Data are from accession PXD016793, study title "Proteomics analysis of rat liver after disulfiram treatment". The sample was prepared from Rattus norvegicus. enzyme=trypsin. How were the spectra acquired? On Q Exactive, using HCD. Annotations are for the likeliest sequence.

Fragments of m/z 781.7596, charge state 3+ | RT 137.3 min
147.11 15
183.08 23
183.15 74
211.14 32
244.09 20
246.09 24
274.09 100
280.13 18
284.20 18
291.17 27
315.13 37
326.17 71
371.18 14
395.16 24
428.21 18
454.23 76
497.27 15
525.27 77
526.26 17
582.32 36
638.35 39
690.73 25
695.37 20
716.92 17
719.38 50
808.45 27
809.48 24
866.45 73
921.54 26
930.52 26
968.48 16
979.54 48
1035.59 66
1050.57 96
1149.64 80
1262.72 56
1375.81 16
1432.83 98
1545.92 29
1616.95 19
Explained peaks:
* 147.11 = y1 +K
* 291.17 = y3 +SG
* 454.23 = y4 +Y
* 582.32 = y5 +K
* 719.38 = y6 +H
* 866.45 = y7 +F
* 979.54 = y8 +I
* 1050.57 = y9 +A
* 1149.64 = y10 +V
* 1262.72 = y11 +L
* 1375.81 = y12 +L
* 1432.83 = y13 +G
* 716.92 = y13++
* 1545.92 = y14 +I
* 1616.95 = y15 +A
* 930.52 = y17++ +DQ
* 1035.59 = y19++ +PL
* 690.73 = y19+++
* 274.09 = b2 +(ac)-AC(cam)
* 246.09 = a2
* 183.15 = int(PL-CO)
* 211.14 = int(PL)
* 244.09 = int(DQ)
* 284.20 = int(IGL)
* 315.13 = int(DQA)
* 326.17 = int(PLD)
* 428.21 = int(LDQA)
* 525.27 = int(PLDQA)
* 638.35 = int(PLDQAI)
Shortlist:
  (ac)-AC(cam)PLDQAIGLLVAIFHKYSGK | near certain
Chemical formula: C108H171N27O29S | Precursor mass error: +4.8 ppm | Share of listed intensity explained: 86% | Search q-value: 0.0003 | Protein: Protein S100-A6 (S100a6, P05964) | Residues: 2-22 | Taxon: Rattus norvegicus | Neutral mass: 2342.257 Da | Order taken from the database: A1-C2, P3-L4, D5-Q6, S19-G20